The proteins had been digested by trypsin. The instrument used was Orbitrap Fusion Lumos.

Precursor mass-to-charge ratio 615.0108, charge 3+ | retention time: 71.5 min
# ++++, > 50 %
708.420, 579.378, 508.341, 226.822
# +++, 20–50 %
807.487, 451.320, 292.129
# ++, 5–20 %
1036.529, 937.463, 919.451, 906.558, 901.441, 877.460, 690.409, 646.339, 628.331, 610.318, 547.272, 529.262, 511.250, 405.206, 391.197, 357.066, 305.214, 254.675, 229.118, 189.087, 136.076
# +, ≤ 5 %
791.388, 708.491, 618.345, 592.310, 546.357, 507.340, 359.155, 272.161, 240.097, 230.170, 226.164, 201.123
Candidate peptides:
1) TSSTGLVYQVVEAGK(+304.21) (near certain)
Monoisotopic mass: 1842.0059 Da; Matched intensity: 78%; Backbone bonds with an ion: 9 of 14; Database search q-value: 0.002
Matched peaks: 451.320 -> y1+, 226.164 -> y1++, 508.341 -> y2+, 254.675 -> y2++, 579.378 -> y3+, 708.420 -> y4+, 807.487 -> y5+, 906.558 -> y6+, 189.087 -> b2+, 547.272 -> b6+, 646.339 -> b7+, 937.463 -> b9+, 1036.529 -> b10+, 690.409 -> y4-H2O+, 359.155 -> b4-H2O+, 529.262 -> b6-H2O+, 628.331 -> b7-H2O+, 791.388 -> b8-H2O+, 919.451 -> b9-H2O+, 618.345 -> a7+, 201.123 -> internal-VE-CO, 229.118 -> internal-VE, 272.161 -> internal-TGL, 292.129 -> internal-YQ, 391.197 -> internal-VYQ, 136.076 -> Y immonium, 305.214 -> intact tag